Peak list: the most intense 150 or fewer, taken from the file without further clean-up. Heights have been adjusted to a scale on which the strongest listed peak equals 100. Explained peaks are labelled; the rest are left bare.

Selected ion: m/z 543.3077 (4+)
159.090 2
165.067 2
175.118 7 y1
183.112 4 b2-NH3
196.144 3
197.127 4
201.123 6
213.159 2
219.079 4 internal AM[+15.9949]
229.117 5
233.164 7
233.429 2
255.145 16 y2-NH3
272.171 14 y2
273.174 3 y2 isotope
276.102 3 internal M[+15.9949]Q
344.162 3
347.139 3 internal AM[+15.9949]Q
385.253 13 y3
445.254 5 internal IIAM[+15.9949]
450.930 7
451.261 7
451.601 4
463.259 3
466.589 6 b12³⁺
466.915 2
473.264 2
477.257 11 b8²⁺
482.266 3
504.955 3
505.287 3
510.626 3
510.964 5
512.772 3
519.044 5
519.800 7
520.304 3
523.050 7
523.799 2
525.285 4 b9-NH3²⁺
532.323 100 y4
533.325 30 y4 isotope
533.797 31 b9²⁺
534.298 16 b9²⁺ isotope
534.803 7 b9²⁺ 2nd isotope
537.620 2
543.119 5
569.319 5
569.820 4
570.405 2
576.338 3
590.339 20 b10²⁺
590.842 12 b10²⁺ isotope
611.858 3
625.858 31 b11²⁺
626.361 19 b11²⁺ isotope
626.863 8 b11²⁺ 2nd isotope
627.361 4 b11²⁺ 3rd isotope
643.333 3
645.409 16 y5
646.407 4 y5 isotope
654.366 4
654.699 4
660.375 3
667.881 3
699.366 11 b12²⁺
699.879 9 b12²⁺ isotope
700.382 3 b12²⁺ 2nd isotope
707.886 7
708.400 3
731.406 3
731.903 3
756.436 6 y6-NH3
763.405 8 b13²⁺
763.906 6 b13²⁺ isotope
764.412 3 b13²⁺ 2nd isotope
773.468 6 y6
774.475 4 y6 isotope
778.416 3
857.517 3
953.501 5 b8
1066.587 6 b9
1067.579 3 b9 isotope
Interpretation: KAEEREPLIIAM[+15.9949]QIFLPR
Est. probability: 0.99
Elemental formula: C98H164N26O27S
Monoisotopic mass: 2169.1980 Da
Matched intensity: 73%
Backbone bonds with an ion: 10 of 17
Organism: Homo sapiens
Neutral mass: 2169.202 Da
Residues the ladder does not order: K1-L8

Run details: The sample is from Homo sapiens. Data acquired on Q Exactive.